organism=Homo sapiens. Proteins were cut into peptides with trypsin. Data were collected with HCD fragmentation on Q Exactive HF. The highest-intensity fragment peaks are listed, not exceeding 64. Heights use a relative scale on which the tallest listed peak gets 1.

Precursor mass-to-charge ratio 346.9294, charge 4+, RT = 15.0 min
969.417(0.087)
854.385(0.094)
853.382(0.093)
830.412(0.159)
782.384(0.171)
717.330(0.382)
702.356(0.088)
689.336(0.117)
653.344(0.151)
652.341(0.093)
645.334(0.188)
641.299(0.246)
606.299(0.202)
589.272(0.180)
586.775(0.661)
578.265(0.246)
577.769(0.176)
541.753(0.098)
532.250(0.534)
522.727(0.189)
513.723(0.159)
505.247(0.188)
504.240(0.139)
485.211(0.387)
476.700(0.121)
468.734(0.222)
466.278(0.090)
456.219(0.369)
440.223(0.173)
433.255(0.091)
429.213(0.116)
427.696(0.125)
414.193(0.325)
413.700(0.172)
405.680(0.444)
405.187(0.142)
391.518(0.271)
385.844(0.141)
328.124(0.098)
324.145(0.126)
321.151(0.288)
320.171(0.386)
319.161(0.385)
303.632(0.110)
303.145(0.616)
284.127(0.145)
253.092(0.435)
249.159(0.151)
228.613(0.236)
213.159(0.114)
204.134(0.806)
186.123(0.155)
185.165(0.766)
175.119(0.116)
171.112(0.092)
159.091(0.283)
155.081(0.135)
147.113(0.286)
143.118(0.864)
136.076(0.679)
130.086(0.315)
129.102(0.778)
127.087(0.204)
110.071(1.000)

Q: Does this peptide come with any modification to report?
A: No, nothing to report.

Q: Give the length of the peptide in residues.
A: Residues: 12.

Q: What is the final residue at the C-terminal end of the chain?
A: Lysine [K].

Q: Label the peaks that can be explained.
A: imm(H) 110.071, y2 204.134, y1-18 129.102, a2 185.165, imm(Y) 136.076, y10^2+ 586.775, internal YRPD 532.250, internal HD 253.092, internal YR 320.171, y3 319.161, y4 456.219, y1-17 130.086, y6^2+ 321.151, y1 147.113, y10^3+ 391.518, y6 641.299, y10-17^2+ 578.265, y4^2+ 228.613, y9^2+ 505.247, y10-18^2+ 577.769, y2-18 186.123, y5-17^2+ 284.127, y11^3+ 429.213, b2 213.159, y8 M+1 854.385, y8 853.382, internal LYR 433.255

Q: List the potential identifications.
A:
1. VLYRPDGQHDGK | 0.99

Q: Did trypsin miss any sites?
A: Zero.

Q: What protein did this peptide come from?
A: Contactin-1 (CNTN1, Q12860), residues 942 to 953.

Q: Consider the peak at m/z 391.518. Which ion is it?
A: For m/z 391.518, the assignment is y10^3+: the last 10 residues (YRPDGQHDGK), charge 3+.

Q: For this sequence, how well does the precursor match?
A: Error in ppm: -0.7 (calculated m/z 346.9297).